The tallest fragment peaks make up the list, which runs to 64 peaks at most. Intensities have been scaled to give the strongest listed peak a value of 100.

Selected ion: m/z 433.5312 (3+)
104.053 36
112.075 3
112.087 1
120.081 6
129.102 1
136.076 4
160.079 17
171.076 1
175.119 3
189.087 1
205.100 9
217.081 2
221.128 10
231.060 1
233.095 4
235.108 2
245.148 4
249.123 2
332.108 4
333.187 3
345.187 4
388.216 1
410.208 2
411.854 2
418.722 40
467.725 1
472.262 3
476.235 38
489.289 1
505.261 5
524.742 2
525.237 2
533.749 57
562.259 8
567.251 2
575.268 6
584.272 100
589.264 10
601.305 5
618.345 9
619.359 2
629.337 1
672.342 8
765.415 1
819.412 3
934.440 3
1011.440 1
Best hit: MTDDFAERTGR
Assignment confidence: almost certain
Competing matches: -
Modifications: none
Calculated monoisotopic mass: 1297.5721 Da
Error: -0.3 ppm
Backbone bonds with an ion: 8 of 10
Peaks accounted for: 104.05 = imm(M); 112.09 = imm(R-17); 120.08 = imm(F); 175.12 = y1; 189.09 = TD-28 internal; 205.10 = a2; 217.08 = TD internal; 231.06 = DD internal; 233.10 = b2; 245.15 = y4^2; 332.11 = TDD internal; 333.19 = y3; 345.19 = y6^2; 410.21 = y7-17^2; 418.72 = y7^2; 467.73 = y8-17^2; 472.26 = y4-17; 476.24 = y8^2; 489.29 = y4; 524.74 = y9-18^2; 525.24 = y9-17^2; 533.75 = y9^2; 575.27 = y10-18^2; 584.27 = y10^2; 601.31 = y5-17; 672.34 = y6-17; 819.41 = y7-17; 934.44 = y8-17

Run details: The specimen is from Akkermansia muciniphila ATCC BAA-835. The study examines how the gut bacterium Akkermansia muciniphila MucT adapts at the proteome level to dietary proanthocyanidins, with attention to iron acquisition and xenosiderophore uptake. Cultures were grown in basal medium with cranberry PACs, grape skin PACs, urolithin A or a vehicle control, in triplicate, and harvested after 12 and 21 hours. Conditions of this sample: strain: MucT (ATCC BAA-835); material: cells; medium: basal medium; treatment: vehicle control; time: 12 h. Cleavage enzyme: trypsin. Setup: Orbitrap Exploris 480, HCD.